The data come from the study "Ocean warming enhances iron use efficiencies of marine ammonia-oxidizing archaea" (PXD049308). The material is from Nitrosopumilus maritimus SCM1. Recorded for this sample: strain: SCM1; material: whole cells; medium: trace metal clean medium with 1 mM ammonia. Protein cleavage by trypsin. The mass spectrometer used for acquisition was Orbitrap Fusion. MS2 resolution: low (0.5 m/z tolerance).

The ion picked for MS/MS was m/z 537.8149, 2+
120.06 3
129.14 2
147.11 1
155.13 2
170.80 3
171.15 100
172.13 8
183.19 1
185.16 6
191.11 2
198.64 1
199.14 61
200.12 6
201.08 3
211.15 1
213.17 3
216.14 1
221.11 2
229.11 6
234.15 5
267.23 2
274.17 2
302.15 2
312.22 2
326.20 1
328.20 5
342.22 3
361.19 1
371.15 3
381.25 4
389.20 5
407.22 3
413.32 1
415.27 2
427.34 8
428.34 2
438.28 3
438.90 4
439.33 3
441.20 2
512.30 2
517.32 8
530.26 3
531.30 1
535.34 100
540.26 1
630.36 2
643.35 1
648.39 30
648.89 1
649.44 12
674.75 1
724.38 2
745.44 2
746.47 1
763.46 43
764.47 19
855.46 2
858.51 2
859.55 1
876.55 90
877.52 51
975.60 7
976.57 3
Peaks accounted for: immonium F (120.06) | a2 (171.15) | b2 (199.14) | y2 (234.15) | b3 (312.22) | y3 (381.25) | b4 (427.34) | b4 isotope (428.34) | y4 (438.28) | y8++ (438.90) | y5-H2O (517.32) | y5 (535.34) | y6-H2O (630.36) | y6 (648.39) | y7 (763.46) | y7 isotope (764.47) | y8 (876.55) | y8 isotope (877.52) | y9 (975.60) | y9 isotope (976.57)
Peptide matches: {"VVIDIPGFSK": "99%"}
Modifications: none; Error: +2.9 ppm; Share of listed intensity explained: 82%; Species: Nitrosopumilus maritimus